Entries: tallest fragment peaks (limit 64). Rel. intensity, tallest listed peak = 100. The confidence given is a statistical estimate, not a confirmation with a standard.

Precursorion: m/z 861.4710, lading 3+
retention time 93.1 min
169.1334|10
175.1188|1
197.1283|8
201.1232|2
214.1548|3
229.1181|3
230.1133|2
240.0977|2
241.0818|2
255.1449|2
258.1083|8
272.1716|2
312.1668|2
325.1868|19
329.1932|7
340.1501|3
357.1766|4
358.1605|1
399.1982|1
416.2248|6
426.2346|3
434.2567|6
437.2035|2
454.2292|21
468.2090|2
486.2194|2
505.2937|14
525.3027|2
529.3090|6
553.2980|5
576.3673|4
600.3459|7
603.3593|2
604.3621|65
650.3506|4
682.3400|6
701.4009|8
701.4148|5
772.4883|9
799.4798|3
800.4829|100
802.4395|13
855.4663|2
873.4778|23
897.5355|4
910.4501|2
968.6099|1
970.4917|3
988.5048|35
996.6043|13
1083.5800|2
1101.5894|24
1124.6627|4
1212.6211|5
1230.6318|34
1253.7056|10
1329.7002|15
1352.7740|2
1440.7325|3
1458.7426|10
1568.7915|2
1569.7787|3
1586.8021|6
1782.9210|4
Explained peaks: b5 (800.4829); b3 (604.3621); y10 (988.5048); y12 (1230.6318); y11 (1101.5894); y9 (873.4778); PVQE internal (454.2292); PVQ internal (325.1868); y13 (1329.7002); b2 (505.2937); b7 (996.6043); y8 (802.4395); VP-CO internal (169.1334); y14 (1458.7426); b9 (1253.7056); a5 (772.4883); QE internal (258.1083); VP internal (197.1283); y3 (329.1932); y6 (600.3459); y4 (416.2248); PVQEVE internal (682.3400); y15 (1586.8021); y5 (529.3090); b1 (434.2567); b4 (701.4148); y12-H2O (1212.6211); PVQEV internal (553.2980); a3 (576.3673); b8 (1124.6627); VQE internal (357.1766); y17 (1782.9210); b6 (897.5355); PVPVQE internal (650.3506); y15-NH3 (1569.7787); EVE-H2O internal (340.1501); EV internal (229.1181); y10-H2O (970.4917); y14-H2O (1440.7325); b10 (1352.7740); y15-H2O (1568.7915); QEVE internal (486.2194); y2-NH3 (255.1449); QE-CO internal (230.1133); y11-H2O (1083.5800); y2 (272.1716); LS internal (201.1232); QE-H2O internal (240.0977); prec-H2O+++ (855.4663); y3-NH3 (312.1668); y1 (175.1188); y4-NH3 (399.1982); a7 (968.6099); EVE internal (358.1605)
Proposed peptide: (tmtpro)-EAVPVPVQEVEIDATTALSGPR
Probability: 0.99
PTMs: a TMTpro tag on the N-terminus; Elemental formula: C107[13C]7H189N27[15N]2O38; Calculated monoisotopic mass: 2581.3924 Da; Error: -0.5 ppm; Matched intensity: 95%; Backbone bonds with an ion: 20 of 21; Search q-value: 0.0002; Neutral mass: 2581.391 Da

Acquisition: The sample derives from Rattus norvegicus. Experimental condition: material: hippocampus; time: aged (70 weeks old at start); tmt mix: ethanol gavage and water gavage rats; fraction: 16. Proteins were subjected to digestion with trypsin. Run on Q Exactive HF.